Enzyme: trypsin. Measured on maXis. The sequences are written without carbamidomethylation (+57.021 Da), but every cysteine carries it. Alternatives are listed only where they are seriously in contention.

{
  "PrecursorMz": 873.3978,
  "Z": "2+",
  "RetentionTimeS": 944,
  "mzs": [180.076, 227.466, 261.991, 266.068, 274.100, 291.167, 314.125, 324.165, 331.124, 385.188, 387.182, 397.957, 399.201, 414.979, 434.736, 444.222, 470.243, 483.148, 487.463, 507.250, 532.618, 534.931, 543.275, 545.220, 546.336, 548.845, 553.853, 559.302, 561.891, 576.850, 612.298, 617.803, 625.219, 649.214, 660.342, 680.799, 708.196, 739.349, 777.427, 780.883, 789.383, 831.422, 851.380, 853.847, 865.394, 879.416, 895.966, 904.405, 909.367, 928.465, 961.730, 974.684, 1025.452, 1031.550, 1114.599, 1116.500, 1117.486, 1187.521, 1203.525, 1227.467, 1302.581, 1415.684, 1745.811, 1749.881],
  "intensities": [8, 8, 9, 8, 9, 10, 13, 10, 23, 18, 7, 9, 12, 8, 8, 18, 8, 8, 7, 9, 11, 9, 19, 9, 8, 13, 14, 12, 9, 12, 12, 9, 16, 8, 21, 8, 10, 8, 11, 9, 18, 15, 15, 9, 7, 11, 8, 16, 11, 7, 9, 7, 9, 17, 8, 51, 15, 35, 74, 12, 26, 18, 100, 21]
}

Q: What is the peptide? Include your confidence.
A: DGTGIVSPDDETPTWR
Match confidence: very strong
Could also be: n/a

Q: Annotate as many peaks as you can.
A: [(274.100, "b3"), (331.124, "b4"), (385.188, "internal-PTW"), (543.275, "b6"), (559.302, "y4"), (612.298, "b7-H2O"), (660.342, "y5"), (789.383, "y6"), (904.405, "y7"), (1116.500, "y9"), (1187.521, "b12"), (1203.525, "y10"), (1302.581, "y11"), (1415.684, "y12")]